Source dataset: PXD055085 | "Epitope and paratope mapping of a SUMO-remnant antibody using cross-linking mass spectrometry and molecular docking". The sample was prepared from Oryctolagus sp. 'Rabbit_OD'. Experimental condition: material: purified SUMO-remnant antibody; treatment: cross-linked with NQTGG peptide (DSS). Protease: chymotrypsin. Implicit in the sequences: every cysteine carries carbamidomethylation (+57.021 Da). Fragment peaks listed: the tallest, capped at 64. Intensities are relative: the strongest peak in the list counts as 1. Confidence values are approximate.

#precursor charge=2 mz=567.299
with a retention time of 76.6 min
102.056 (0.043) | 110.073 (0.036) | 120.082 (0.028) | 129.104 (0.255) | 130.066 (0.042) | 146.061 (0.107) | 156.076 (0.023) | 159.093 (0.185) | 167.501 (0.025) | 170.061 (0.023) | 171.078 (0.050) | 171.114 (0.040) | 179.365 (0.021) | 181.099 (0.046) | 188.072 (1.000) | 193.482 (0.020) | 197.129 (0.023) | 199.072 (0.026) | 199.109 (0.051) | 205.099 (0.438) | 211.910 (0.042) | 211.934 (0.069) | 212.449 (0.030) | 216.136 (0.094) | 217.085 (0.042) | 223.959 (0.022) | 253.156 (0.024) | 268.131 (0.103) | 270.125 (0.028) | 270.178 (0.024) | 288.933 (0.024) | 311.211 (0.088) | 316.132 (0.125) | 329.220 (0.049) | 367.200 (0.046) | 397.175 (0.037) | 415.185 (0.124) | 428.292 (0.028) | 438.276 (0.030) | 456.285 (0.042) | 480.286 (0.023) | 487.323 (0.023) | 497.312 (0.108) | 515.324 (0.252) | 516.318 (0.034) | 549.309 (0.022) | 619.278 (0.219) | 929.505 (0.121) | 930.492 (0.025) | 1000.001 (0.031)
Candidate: SKLSVPTSEW
Chance of being right: 85%
PTMs: none
Elemental formula: C51H80N12O17
Calculated mass: 1132.5764 Da
Backbone bonds with an ion: 4 of 9
From protein: Immunoglobulin heavy constant mu (IGHM, G1THZ6)
Position in protein: 298-307
Order not shown by the fragments: S1-K2, S4-V5, P6-E9
Explained peaks:
102.056 (0.043) immonium E | 110.073 (0.036) ? | 120.082 (0.028) ? | 129.104 (0.255) ? | 130.066 (0.042) ? | 146.061 (0.107) ? | 156.076 (0.023) ? | 159.093 (0.185) immonium W | 167.501 (0.025) ? | 170.061 (0.023) ? | 171.078 (0.050) ? | 171.114 (0.040) ? | 179.365 (0.021) ? | 181.099 (0.046) ? | 188.072 (1.000) ? | 193.482 (0.020) ? | 197.129 (0.023) ? | 199.072 (0.026) ? | 199.109 (0.051) b2-NH3 | 205.099 (0.438) y1 | 211.910 (0.042) ? | 211.934 (0.069) ? | 212.449 (0.030) ? | 216.136 (0.094) b2 | 217.085 (0.042) ? | 223.959 (0.022) ? | 253.156 (0.024) ? | 268.131 (0.103) ? | 270.125 (0.028) ? | 270.178 (0.024) ? | 288.933 (0.024) ? | 311.211 (0.088) b3-H2O | 316.132 (0.125) y2-H2O | 329.220 (0.049) b3 | 367.200 (0.046) ? | 397.175 (0.037) ? | 415.185 (0.124) int(PTSE) | 428.292 (0.028) int(KLSV) | 438.276 (0.030) ? | 456.285 (0.042) ? | 480.286 (0.023) ? | 487.323 (0.023) ? | 497.312 (0.108) b5-H2O | 515.324 (0.252) b5 | 516.318 (0.034) ? | 549.309 (0.022) ? | 619.278 (0.219) y5 | 929.505 (0.121) b9 | 930.492 (0.025) ? | 1000.001 (0.031) ?